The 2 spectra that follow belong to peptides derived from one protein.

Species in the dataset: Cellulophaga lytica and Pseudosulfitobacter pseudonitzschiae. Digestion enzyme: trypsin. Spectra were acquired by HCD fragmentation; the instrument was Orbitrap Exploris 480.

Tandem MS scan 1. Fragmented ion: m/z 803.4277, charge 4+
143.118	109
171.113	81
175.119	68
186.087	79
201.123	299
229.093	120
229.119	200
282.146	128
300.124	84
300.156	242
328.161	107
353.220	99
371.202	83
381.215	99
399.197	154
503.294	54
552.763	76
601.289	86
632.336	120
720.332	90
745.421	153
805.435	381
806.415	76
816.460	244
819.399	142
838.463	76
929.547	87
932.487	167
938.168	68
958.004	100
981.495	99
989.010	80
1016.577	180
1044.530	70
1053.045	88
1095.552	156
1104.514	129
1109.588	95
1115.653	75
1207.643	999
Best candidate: EVAVANNVPVIQSSDKDLTDVSIAIEEAKR
Match confidence: very high, 99%
Peak labels: y1 at 175.119 | y4 at 503.294 | y5 at 632.336 | y6 at 745.421 | y7 at 816.460 | y8 at 929.547 | y9 at 1016.577 | y10 at 1115.653 | y18(2+) at 989.010 | y19(2+) at 1053.045 | y20(2+) at 1109.588 | y22(2+) at 1207.643 | y22(3+) at 805.435 | y23(3+) at 838.463 | y26(3+) at 938.168 | b2 at 229.119 | b3 at 300.156 | y19-NH3(2+) at 1044.530 | b3-H2O at 282.146 | b4-H2O at 381.215 | a2 at 201.123 | internal VA-CO at 143.118 | internal VA at 171.113 | internal AN at 186.087 | internal NN at 229.093 | internal NNV at 328.161 | internal VANN at 399.197

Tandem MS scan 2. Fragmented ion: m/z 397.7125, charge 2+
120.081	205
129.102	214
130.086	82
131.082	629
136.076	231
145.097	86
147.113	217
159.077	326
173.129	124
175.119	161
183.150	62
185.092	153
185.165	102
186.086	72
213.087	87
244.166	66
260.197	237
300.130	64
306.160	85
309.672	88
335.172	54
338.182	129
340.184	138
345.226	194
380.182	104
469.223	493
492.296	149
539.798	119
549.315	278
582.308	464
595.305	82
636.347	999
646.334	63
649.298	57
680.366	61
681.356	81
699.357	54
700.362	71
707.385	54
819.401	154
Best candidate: SASGFGIR
Match confidence: very high, 99%
Peak labels: y1 at 175.119 | y3 at 345.226 | y4 at 492.296 | y5 at 549.315 | y6 at 636.347 | y7 at 707.385 | b2 at 159.077 | y6-H2O(2+) at 309.672 | a2 at 131.082 | imm F at 120.081

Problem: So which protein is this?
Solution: Pyruvate carboxylase (Celly_0558, F0RAK0, Cellulophaga lytica).

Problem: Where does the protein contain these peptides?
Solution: EVAVANNVPVIQSSDKDLTDVSIAIEEAKR (123-152), SASGFGIR (368-375).

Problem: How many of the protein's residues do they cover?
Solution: covered=38; length=1150 residues; coverage=3%